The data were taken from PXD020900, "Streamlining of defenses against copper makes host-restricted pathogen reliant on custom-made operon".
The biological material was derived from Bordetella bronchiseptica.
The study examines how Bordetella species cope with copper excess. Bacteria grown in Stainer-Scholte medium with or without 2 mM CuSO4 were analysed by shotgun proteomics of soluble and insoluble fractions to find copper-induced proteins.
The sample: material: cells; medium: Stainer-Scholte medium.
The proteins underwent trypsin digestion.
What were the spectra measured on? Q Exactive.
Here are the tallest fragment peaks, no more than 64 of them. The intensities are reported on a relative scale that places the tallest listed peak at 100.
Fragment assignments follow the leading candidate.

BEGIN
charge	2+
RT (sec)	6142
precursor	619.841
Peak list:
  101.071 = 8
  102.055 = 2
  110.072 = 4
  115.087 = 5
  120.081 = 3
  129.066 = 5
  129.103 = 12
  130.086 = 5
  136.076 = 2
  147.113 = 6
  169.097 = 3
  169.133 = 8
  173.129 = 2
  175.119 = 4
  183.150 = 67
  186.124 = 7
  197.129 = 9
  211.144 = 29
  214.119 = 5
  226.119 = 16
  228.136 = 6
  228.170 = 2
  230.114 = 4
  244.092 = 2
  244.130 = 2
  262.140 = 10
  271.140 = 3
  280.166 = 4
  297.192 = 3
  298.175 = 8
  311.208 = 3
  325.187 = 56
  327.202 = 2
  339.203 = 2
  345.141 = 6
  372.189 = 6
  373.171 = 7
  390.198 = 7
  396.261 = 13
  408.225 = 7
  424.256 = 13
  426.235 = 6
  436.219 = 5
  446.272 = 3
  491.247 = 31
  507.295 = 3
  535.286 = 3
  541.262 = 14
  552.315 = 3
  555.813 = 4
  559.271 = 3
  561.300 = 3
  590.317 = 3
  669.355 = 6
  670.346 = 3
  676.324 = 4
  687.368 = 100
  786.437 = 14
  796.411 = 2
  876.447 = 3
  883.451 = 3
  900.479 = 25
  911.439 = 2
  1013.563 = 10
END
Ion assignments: {"147.113": "y1 +K", "262.140": "y2 +D", "390.198": "y3 +Q", "491.247": "y4 +T", "590.317": "y5 +V", "687.368": "y6 +P", "786.437": "y7 +V", "900.479": "y8 +N", "1013.563": "y9 +L", "555.813": "y10(2+) +P", "129.066": "b2 +GA", "226.119": "b3 +P", "339.203": "b4 +L", "552.315": "b6 +NV", "129.103": "y1-H2O", "130.086": "y1-NH3", "244.130": "y2-H2O", "372.189": "y3-H2O", "373.171": "y3-NH3", "669.355": "y6-H2O", "670.346": "y6-NH3", "883.451": "y8-NH3", "436.219": "b5-NH3", "535.286": "b6-NH3", "101.071": "a2", "311.208": "a4", "169.097": "int(AP)", "169.133": "int(VP-CO)", "183.150": "int(PL-CO)", "186.124": "int(NV-CO)", "197.129": "int(VP)", "211.144": "int(PL)", "214.119": "int(NV)", "228.136": "int(LN)", "230.114": "int(TQ)", "244.092": "int(QD)", "280.166": "int(PVT-H2O)", "298.175": "int(PVT)", "325.187": "int(PLN)", "327.202": "int(LNV)", "345.141": "int(TQD)", "424.256": "int(PLNV)", "426.235": "int(PVTQ)", "541.262": "int(PVTQD)"}
Top hit: GAPLNVPVTQDK
Estimated confidence: 99%
Modifications: none
Elemental formula: C54H91N15O18
Matched intensity: 88%
Bond coverage: 10 of 11
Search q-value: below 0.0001
From protein: Electron transfer flavoprotein-ubiquinone oxidoreductase (L490_3493, A0ABR4RJ61)
Residues: 75-86
Protein's organism: Bordetella bronchiseptica
Measured neutral mass: 1237.667 Da
Likely also present: NNGVKDNELTVDDSALR/3 at m/z 620.64, with y1 175.119, y4 446.272, y5 561.300, y6 676.324, y8 876.447